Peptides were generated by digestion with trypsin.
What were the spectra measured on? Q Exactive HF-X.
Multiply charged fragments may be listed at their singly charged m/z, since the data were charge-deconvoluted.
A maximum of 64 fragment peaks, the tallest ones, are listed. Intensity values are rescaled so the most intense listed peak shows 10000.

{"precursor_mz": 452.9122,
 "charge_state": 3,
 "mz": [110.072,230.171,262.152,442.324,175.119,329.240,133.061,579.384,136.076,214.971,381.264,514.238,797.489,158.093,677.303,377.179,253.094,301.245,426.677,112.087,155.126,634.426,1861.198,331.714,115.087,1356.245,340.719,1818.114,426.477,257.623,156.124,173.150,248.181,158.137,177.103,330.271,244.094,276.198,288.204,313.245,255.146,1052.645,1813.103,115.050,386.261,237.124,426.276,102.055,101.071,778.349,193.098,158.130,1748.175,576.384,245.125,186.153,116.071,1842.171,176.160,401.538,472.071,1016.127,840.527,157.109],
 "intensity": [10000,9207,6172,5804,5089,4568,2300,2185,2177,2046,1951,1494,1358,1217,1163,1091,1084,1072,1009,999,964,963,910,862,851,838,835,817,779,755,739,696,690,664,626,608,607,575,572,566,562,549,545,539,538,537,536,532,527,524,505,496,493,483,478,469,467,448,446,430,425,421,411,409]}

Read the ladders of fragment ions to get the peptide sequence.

The precursor is at m/z 452.9122, its charge is 3+, and its neutral mass is 1355.715 Da.

Beginning at water plus a proton (19.018), read the y ions from the C-terminus:
y1 175.119: +156.101 = R
y2 262.152: +87.033 = S
y3 377.179: +115.027 = D
y4 514.238: +137.059 = H
y5 677.303: +163.065 = Y
y6 778.349: +101.046 = T
The whole peptide (MH+) lies 578.37 above the last y ion, matching residues left unassigned

Stepping through the b ions from the N-terminus, beginning from a proton (1.007):
b1 329.240: +328.233 = V with the terminal +229.16
b2 442.324: +113.084 = L/I
b3 579.384: +137.060 = H

For the matched peptide, [TMT6plex]-VLHTYHDSR, the calculated mass is 1355.715 Da. These steps cannot tell L from I.

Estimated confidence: confident, 99%
Interpreted peaks: 110.072 = immonium H; 112.087 = immonium R-NH3; 136.076 = immonium Y; 157.109 = y1-H2O; 158.093 = y1-NH3; 175.119 = y1; 230.171 = whole tag; 245.125 = y2-NH3; 253.094 = internal-HD; 257.623 = y4++; 262.152 = y2; 301.245 = a1; 329.240 = b1; 331.714 = b4-H2O++; 340.719 = b4++; 377.179 = y3; 442.324 = b2; 514.238 = y4; 579.384 = b3; 677.303 = y5; 778.349 = y6